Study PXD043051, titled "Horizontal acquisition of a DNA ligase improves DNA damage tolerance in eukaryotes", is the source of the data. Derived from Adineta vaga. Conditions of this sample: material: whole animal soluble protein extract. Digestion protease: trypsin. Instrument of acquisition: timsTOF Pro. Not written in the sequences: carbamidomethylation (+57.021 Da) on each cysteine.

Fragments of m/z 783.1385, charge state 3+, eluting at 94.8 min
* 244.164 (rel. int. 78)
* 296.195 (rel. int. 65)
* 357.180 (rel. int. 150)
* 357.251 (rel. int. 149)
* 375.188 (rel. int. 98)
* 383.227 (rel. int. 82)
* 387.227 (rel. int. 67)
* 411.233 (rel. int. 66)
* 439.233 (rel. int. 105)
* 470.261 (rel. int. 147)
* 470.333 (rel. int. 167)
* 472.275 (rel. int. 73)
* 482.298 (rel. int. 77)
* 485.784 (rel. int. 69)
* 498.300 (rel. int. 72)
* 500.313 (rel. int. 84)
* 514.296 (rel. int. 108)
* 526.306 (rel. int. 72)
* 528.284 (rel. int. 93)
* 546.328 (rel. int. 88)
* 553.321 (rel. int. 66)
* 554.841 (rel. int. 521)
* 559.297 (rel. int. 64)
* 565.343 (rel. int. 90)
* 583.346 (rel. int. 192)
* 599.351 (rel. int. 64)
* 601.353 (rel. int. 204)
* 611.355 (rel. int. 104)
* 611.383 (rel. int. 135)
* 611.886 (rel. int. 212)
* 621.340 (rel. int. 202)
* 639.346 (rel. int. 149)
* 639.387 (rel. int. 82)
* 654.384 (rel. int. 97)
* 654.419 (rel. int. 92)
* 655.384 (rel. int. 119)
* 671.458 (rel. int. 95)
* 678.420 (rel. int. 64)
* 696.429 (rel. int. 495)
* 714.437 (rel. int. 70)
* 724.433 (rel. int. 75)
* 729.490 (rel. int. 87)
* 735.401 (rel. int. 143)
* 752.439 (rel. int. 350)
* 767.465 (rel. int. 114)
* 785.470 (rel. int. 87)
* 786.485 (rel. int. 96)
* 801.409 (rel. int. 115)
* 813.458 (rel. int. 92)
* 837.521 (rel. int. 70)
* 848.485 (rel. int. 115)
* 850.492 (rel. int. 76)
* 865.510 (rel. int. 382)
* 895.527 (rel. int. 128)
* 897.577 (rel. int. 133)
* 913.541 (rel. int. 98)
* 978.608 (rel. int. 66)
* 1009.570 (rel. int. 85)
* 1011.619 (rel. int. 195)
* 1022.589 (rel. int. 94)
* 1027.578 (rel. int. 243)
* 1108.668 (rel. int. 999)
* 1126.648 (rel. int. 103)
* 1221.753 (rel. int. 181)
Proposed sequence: LLSSVTIAQGGVLPNINSLLLPK (0.99)
Modified residues: none | Molecular formula: C107H187N27O31 | Theoretical neutral mass: 2346.3886 Da | Intensity explained: 60% | Stretches of unproven order: L1-V5, I16-L19, P22-K23
Labelled peaks: 244.164 y_2 +PK | 357.251 y_3 +L | 470.333 y_4 +L | 897.577 y_8 | 1011.619 y_9 +N | 1108.668 y_10 +P | 554.841 y_10++ | 1221.753 y_11 +L | 611.383 y_11++ | 500.313 b_5 | 601.353 b_6 +T | 714.437 b_7 +I | 785.470 b_8 +A | 913.541 b_9 +Q | 1027.578 b_11 +GG | 1126.648 b_12 +V | 546.328 y_10-NH3++ | 865.510 y_17-NH3++ | 296.195 b_3-H2O | 383.227 b_4-H2O | 482.298 b_5-H2O | 583.346 b_6-H2O | 696.429 b_7-H2O | 767.465 b_8-H2O | 895.527 b_9-H2O | 1009.570 b_11-H2O | 375.188 int(SSVT) | 439.233 int(PNIN) | 639.346 int(PNINSL)